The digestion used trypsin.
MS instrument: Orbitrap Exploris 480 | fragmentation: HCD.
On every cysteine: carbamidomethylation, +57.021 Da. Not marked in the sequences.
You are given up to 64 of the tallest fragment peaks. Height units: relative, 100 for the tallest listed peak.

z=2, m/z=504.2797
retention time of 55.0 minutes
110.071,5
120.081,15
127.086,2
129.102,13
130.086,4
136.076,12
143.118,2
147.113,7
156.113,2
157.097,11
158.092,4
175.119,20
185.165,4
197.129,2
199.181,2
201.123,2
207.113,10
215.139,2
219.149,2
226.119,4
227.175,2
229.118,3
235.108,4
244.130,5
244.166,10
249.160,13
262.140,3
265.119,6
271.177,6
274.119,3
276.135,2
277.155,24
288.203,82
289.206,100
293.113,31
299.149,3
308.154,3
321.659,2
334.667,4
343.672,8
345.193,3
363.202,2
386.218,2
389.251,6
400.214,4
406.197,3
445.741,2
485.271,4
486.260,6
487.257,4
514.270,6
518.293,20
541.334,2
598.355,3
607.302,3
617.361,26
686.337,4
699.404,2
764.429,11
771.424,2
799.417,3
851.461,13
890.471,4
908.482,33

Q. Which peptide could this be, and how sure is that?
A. VGSFVETLR
ID confidence: 99%
Close rivals: none close

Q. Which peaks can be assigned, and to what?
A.
  175.119 y1
  288.203 y2
  389.251 y3
  518.293 y4
  617.361 y5
  764.429 y6
  851.461 y7
  908.482 y8
  157.097 b2
  244.130 b3
  158.092 y1-NH3
  271.177 y2-NH3
  890.471 y8-H2O
  445.741 y8-H2O^2+
  226.119 b3-H2O
  129.102 a2
  197.129 internal TL-H2O
  201.123 internal VE-CO
  207.113 internal SF-CO
  215.139 internal TL
  229.118 internal VE
  235.108 internal SF
  120.081 imm F
Probable co-eluting peptide: RGYHTAILDADVTGPSIPK (4+, m/z 503.52): y1 147.113, y2 244.166, y5 541.334, y6 598.355, b6 686.337, y7 699.404, b7 799.417